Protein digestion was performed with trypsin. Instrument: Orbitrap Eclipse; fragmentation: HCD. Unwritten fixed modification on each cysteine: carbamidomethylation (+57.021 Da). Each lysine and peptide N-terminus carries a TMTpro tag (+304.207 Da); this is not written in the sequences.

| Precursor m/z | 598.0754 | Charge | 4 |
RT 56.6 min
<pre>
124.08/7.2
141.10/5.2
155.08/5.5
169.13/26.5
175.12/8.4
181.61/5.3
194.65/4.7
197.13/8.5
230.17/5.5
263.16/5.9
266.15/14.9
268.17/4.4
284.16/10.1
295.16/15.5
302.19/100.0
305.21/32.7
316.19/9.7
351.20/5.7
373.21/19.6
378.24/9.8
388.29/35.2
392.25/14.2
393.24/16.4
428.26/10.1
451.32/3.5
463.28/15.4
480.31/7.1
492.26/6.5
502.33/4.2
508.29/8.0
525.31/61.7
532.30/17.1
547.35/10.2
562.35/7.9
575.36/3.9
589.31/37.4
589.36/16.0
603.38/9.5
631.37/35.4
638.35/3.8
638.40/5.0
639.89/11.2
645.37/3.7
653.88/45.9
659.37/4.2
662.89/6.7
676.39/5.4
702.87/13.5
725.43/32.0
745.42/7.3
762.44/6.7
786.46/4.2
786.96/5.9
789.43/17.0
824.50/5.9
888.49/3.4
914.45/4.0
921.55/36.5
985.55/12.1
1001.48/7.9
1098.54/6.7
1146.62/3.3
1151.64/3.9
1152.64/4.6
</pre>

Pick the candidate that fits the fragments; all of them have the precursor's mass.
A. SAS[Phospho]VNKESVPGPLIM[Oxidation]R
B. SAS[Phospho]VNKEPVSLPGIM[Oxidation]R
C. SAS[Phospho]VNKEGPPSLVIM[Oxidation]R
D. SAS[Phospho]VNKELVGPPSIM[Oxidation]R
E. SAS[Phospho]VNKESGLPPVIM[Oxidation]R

Candidate B. Matched b and y ions: 7 for A, 11 for B, 6 for C, 6 for D and 6 for E.

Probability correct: 99%
Fragment annotation:
525.31,y5-CH4SO
653.88,b7-H3PO4 2+
589.31,y5
921.55,y9-CH4SO
631.37,b4-H3PO4
305.21,cleaved tag
725.43,y7-CH4SO
532.30,b3-H3PO4
789.43,y7
589.36,b6-H3PO4 2+
295.16,y5 2+
463.28,b2
266.15,internal PVS-H2O
392.25,b1
702.87,b7 2+
985.55,y9
428.26,y4-CH4SO
284.16,internal PVS
175.12,y1
745.42,b5-H3PO4
492.26,y4
263.16,y5-CH4SO 2+
824.50,y8-CH4SO
676.39,internal NKE
638.40,y6-CH4SO
268.17,internal LPG
638.35,b6 2+
888.49,y8